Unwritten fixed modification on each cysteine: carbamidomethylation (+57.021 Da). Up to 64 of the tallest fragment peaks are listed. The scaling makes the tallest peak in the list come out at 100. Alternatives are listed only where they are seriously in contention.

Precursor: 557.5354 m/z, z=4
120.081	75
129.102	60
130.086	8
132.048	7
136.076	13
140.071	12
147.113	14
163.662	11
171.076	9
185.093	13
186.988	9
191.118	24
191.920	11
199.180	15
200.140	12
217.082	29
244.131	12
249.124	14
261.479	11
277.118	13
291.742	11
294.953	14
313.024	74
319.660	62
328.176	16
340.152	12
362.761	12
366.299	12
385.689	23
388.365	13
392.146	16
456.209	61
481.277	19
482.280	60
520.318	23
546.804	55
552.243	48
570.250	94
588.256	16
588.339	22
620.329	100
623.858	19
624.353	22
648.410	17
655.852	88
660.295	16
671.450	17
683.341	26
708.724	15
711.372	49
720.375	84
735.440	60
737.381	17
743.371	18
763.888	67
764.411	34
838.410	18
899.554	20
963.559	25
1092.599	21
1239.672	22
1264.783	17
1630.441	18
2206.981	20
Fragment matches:
m/z 147.113: y1 +K
m/z 520.318: y4 +LM(ox)I
m/z 648.410: y5 +K
m/z 735.440: y6 +S
m/z 963.559: y8 +DL
m/z 482.280: y8(2+)
m/z 1092.599: y9 +E
m/z 546.804: y9(2+)
m/z 1239.672: y10 +F
m/z 620.329: y10(2+)
m/z 655.852: y11(2+) +A
m/z 720.375: y12(2+) +E
m/z 763.888: y13(2+) +S
m/z 588.256: b5
m/z 129.102: y1-18
m/z 130.086: y1-17
m/z 899.554: y8-64
m/z 588.339: y10-64(2+)
m/z 623.858: y11-64(2+)
m/z 711.372: y12-18(2+)
m/z 456.209: b4-18
m/z 570.250: b5-18
m/z 683.341: b6-18
m/z 385.689: b7-18(2+)
m/z 217.082: int. TD
m/z 244.131: int. DK
m/z 249.124: int. FE-28
m/z 277.118: int. FE
m/z 392.146: int. FED
m/z 120.081: F immonium
m/z 624.353: y11-64(2+) 13C
Proposed peptides: {"ETDKNISEAFEDLSKLM(ox)IK": "99%"}
Monoisotopic mass: 2226.1090 Da; Mass error: +1.6 ppm; Bonds covered: 11 of 18; Species: Homo sapiens

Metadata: Species sampled: Homo sapiens. The digest was prepared with trypsin. How were the ions fragmented? By HCD.